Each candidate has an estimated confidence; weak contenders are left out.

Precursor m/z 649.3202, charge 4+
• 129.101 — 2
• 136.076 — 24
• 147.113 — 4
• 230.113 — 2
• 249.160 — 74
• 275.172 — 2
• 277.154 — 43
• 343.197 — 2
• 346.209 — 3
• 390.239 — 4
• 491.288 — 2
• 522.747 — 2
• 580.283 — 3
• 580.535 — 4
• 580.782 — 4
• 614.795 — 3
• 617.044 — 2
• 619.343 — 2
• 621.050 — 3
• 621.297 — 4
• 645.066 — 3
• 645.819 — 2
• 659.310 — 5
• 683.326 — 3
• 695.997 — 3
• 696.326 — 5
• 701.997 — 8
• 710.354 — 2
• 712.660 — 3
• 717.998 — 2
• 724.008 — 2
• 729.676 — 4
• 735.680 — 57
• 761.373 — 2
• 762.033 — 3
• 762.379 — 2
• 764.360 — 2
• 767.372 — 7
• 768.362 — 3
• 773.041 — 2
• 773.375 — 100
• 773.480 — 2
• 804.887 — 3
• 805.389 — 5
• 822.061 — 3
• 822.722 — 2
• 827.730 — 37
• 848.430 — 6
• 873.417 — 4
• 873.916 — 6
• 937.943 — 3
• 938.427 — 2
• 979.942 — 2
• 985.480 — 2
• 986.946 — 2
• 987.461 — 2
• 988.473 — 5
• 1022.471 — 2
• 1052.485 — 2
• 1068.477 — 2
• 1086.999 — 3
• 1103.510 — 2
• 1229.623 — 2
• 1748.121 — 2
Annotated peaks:
147.113: y(1) +K
275.172: y(2) +Q
346.209: y(3) +A
848.430: y(9)
985.480: y(10) +H
614.795: y(12)++ +GW
683.326: y(13)++ +H
761.373: y(15)++ +GV
804.887: y(16)++ +S
873.417: y(17)++ +H
937.943: y(18)++ +E
988.473: y(19)++ +T
659.310: y(19)+++
1052.485: y(20)++ +Q
701.997: y(20)+++
735.680: y(21)+++ +T
773.375: y(22)+++ +I
580.283: y(22)++++
827.730: y(23)+++ +Y
621.050: y(23)++++
277.154: b(2) +LY
390.239: b(3) +I
491.288: b(4) +T
619.343: b(5) +Q
1229.623: b(11)
805.389: b(14)++ +HGW
873.916: b(15)++ +H
1068.477: b(20)++
712.660: b(20)+++
129.101: y(1)-H2O
979.942: y(19)-NH3++
987.461: b(18)-H2O++
249.160: a(2)
645.066: parent-NH3++++
230.113: int TQ
343.197: int ITQ
136.076: immonium Y
580.535: y(22)++++ isotope
580.782: y(22)++++ 2nd isotope
621.297: y(23)++++ isotope
Likeliest peptide: LYITQTEHSGVHGWHGGMSGIAQK - almost certain, 99%
Monoisotopic mass: 2593.2496 Da
Error: +0.8 ppm
Explained intensity: 88%
Cleavages seen: 17 of 23
Protein match: Peptidyl-prolyl cis-trans isomerase cyp8 (cyp8, Q09928)
Protein positions: 8-31
Organism: Schizosaccharomyces pombe
Observed mass: 2593.252 Da

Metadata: Origin (species): Schizosaccharomyces pombe. Recorded for this sample: strain: h- cwf28-TAP::KanMX4; genotype: Cwf28 C-terminally TAP-tagged; material: tandem affinity purification eluate from cells; treatment: bait: Cwf28-TAP; medium: YE + 5S, 32 °C; extract: tandem affinity purification, tryptic digest. enzyme=trypsin. Run on LTQ Orbitrap Elite, fragmented with HCD.